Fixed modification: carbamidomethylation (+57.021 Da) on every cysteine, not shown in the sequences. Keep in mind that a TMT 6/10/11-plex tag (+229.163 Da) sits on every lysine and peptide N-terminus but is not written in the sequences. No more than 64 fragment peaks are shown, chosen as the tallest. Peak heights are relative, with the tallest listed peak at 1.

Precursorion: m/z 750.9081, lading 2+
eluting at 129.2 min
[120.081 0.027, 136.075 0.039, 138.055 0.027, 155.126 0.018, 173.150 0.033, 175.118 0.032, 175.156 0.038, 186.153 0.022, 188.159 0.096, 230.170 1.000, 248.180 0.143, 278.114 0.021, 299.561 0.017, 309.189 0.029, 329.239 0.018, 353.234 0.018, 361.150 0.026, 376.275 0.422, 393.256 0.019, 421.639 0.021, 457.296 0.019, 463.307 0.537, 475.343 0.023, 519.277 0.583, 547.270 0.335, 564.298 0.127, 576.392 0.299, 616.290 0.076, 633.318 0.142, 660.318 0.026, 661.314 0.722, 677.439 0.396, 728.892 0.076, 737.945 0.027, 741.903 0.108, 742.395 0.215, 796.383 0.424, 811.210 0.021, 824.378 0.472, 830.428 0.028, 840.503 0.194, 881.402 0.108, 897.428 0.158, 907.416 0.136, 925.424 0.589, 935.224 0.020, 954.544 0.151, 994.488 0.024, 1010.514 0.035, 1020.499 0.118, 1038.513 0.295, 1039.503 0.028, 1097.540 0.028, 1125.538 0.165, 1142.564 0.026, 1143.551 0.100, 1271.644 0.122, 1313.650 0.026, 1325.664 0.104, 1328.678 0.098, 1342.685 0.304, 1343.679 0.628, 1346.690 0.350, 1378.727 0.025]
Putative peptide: D(-h2o)GYNYTLSK, 85%
Modifications: dehydration on D1
Formula: C63[13C]8H107N13[15N]2O20
Bonds covered: 6 of 8
Species: Homo sapiens
Neutral mass: 1499.802 Da
Assigned peaks: {"y(1)": 376.28, "y(2)": 463.31, "y(3)": 576.39, "y(4)": 677.44, "y(5)": 840.50, "y(6)": 954.54, "b(3)": 547.27, "b(4)": 661.31, "b(5)": 824.38, "b(6)": 925.42, "b(7)": 1038.51, "b(8)": 1125.54, "b(6)-H2O": 907.42, "b(7)-H2O": 1020.50, "a(3)": 519.28, "a(4)": 633.32, "a(5)": 796.38, "a(6)": 897.43, "a(7)": 1010.51, "a(8)": 1097.54, "prec-H2O²⁺": 741.90, "prec-NH3²⁺": 742.40, "internal-YN": 278.11, "imm(Y)": 136.08, "cleaved tag": 230.17}

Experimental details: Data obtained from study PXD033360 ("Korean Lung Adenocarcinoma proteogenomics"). The sample derives from Homo sapiens. The proteins were cleaved with trypsin. The fragmentation method was HCD, and the measurements were made on Q Exactive.